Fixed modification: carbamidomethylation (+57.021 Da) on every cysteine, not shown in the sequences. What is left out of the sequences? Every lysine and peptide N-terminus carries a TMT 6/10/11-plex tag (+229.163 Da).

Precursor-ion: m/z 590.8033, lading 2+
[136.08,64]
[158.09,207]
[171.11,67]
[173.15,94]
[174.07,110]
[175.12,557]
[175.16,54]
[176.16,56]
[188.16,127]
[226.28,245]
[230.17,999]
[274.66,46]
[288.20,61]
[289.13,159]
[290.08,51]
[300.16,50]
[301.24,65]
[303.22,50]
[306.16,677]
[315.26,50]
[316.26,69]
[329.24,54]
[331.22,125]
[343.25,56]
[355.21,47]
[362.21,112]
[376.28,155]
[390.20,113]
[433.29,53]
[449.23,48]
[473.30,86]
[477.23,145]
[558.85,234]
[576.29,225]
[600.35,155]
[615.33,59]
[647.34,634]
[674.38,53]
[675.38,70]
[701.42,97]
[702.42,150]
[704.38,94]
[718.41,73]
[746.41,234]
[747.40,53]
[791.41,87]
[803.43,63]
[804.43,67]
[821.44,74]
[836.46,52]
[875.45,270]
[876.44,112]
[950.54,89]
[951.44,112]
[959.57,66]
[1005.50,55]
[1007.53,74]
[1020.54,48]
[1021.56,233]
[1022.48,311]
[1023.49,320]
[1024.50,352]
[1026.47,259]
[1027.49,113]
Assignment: CSVAVEMR [0.99]
Calculated monoisotopic mass: 1179.5943 Da
Mass error: -1.9 ppm
Bond coverage: 7 of 7
Residues the ladder does not order: none
Peaks accounted for:
158.09 → y1-17
175.12 → y1
230.17 → whole tag
289.13 → y2-17
306.16 → y2
362.21 → a1
390.20 → b1
449.23 → a2
477.23 → b2
576.29 → b3
647.34 → b4
704.38 → y6
718.41 → a5
746.41 → b5
791.41 → y7
875.45 → b6

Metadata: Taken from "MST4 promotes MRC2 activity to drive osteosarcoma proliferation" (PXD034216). This sample is of Homo sapiens origin. Cell pellets lysed in SDT buffer, FASP trypsin digestion, TMT 6-plex labelling, high-pH reverse-phase fractionation, nanoLC C18 separation, Orbitrap data-dependent top10 HCD acquisition in positive mode. Experimental condition: strain: SaOS-2; material: osteosarcoma cells; tmt mix: MST4 overexpression and empty vector control, three replicates each. Digested with trypsin. Peptides were fragmented with HCD and the spectra were recorded on Orbitrap Fusion.